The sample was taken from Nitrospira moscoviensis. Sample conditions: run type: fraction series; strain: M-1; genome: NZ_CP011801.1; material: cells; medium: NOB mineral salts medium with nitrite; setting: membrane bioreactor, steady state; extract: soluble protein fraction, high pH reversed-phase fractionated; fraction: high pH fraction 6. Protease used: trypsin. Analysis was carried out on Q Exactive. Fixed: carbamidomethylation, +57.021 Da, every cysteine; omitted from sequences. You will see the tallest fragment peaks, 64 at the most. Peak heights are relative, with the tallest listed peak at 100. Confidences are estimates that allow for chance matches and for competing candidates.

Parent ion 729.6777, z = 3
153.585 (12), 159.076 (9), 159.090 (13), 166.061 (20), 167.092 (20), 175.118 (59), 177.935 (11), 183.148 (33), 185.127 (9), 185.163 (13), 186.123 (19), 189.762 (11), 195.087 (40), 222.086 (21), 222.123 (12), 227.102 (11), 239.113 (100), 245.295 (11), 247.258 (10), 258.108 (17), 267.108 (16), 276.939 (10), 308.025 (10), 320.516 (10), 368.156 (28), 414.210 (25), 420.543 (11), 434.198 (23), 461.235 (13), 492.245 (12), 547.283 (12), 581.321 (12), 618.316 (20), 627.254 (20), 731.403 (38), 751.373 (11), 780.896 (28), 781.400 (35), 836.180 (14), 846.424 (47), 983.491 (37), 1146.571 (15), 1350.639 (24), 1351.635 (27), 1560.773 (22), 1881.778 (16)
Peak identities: 239.113 (b2), 175.118 (y1), 846.424 (y8), 731.403 (y7), 983.491 (y9), 781.400 (y14^2 iso1), 368.156 (b3), 780.896 (y14^2), 1351.635 (y12 iso1), 1350.639 (y12), 434.198 (y4), 1560.773 (y14), 618.316 (y6), 627.254 (b6), 258.108 (EAG internal), 267.108 (HE internal), 492.245 (y9^2), 547.283 (y5), 185.127 (LA internal)
Suggested sequence: THEAGMPIGFYHDLALGSDR
Chance of being right: 99%
Precursor error: -4.7 ppm
Explained intensity: 58%
Backbone bonds with an ion: 11 of 19
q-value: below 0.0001
Precursor neutral mass: 2186.011 Da
Order not fixed by the main ion series: T1-H2, A4-M6, P7-I8, G9-Y11, G17-D19